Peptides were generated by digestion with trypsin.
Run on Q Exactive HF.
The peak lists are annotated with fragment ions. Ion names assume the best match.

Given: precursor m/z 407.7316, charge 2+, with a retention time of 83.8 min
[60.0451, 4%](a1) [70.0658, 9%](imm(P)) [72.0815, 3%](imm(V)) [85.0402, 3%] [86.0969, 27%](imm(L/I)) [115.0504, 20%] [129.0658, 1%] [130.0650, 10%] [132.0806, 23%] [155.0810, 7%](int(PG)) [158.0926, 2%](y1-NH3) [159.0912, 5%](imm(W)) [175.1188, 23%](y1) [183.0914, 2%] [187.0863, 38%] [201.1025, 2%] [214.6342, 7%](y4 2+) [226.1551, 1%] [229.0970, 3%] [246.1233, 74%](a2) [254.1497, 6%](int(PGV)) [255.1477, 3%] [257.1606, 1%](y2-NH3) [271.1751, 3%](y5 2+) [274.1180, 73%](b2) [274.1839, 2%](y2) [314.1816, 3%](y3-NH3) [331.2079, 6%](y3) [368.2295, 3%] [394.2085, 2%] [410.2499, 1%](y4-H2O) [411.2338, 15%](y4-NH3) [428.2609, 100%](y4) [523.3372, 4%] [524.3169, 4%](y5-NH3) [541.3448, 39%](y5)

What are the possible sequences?
SWLPGVR
Match probability: 99%
Lower-ranked matches: none close

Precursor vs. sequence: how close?
From the calculated m/z, 407.7321, an error of -1.3 ppm follows.